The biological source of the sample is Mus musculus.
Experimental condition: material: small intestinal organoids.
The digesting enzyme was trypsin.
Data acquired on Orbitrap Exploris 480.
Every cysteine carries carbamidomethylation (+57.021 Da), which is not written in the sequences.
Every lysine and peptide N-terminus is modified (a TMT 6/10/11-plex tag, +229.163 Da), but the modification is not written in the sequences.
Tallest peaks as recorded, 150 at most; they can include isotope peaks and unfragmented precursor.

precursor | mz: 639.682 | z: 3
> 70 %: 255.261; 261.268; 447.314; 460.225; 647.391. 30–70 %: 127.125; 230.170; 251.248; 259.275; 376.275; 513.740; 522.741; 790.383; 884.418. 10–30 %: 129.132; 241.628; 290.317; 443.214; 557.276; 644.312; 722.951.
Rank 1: DDPSQSANLLAEAK
ID confidence: highly likely
Molecular formula: C76[13C]8H139N19[15N]2O29
Monoisotopic mass: 1916.0257 Da
Bonds covered: 6 of 13
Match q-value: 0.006
Neutral mass: 1916.024 Da
Stretches of unproven order: D1-D2, Q5-L10, A11-E12
Peaks accounted for:
127.125: reporter
129.132: reporter
230.170: tag ion
376.275: y1
447.314: y2
460.225: b2
557.276: b3
644.312: b4
647.391: y4